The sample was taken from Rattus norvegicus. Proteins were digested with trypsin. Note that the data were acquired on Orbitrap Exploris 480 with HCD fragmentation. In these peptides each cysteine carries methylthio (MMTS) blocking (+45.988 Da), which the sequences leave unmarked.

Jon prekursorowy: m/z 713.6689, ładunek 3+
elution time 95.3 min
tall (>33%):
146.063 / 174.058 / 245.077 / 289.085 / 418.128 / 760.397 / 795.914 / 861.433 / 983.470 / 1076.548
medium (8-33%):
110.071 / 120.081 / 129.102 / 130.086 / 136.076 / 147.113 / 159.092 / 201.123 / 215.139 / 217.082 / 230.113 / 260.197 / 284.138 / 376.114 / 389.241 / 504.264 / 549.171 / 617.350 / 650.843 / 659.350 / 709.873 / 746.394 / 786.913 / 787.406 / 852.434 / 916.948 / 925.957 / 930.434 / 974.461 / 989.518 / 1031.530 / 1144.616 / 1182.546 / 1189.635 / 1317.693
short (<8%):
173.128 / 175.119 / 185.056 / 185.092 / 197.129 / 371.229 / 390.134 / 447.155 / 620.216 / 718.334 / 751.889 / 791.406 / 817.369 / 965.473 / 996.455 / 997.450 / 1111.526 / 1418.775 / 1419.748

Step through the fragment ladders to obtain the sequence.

The neutral mass calculated from the precursor m/z 713.6689 and charge 3+ is 2137.985 Da.

y series, read from the C-terminus, starting from water plus a proton (19.018):
y1 147.113: +128.095 = K
y2 260.197: +113.084 = L/I
y3 389.241: +129.044 = E
y4 504.264: +115.023 = D
y5 617.350: +113.086 = L/I
y6 746.394: +129.044 = E
y8 989.518: +243.124 = a gap that fits D + K, or R + S (order open)
y9 1076.548: +87.030 = S
y10 1189.635: +113.087 = L/I
y11 1317.693: +128.058 = Q
Final y -> MH+: 821.30 = a gap, not read here

Starting from a proton (1.007), the b series reads from the N-terminus:
b1 174.058: +173.051 = M with the terminal +42.01
b2 289.085: +115.027 = D
b3 418.128: +129.043 = E
b4 549.171: +131.043 = M

Across the two ladders, b 549.171 to the complement of y 1317.693: 273.14 = a gap, not read here

Result: [+42.0106]-MDEM{273.14}QLS{243.124}ELDELK, incomplete where a mass is shown. L = Leu or Ile.

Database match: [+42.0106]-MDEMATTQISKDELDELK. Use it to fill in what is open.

- ATT: calculated 273.132, observed 273.14
- KD: calculated 243.122, observed 243.124
Whole peptide: calculated 2137.976 Da, measured 2137.985.

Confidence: firm
Peak labels: y1 (147.113); y2 (260.197); y3 (389.241); y4 (504.264); y5 (617.350); y6 (746.394); y8 (989.518); y9 (1076.548); y10 (1189.635); y11 (1317.693); y11^2 (659.350); y12^2 (709.873); y13^2 (760.397); y14^2 (795.914); y16^2 (925.957); y17^2 (983.470); b1 (174.058); b2 (289.085); b3 (418.128); b4 (549.171); y1-18 (129.102); y1-17 (130.086); y3-18 (371.229); y11-17^2 (650.843); y13-17^2 (751.889); y14-18^2 (786.913); y14-17^2 (787.406); y15-18^2 (852.434); y16-18^2 (916.948); y17-18^2 (974.461); a1 (146.063); a3 (390.134); internal-IS-28 (173.128); internal-IS (201.123); internal-DE-28 (217.082); internal-TQ (230.113); internal-DE (245.077); internal-DEM (376.114); internal-DEMA (447.155)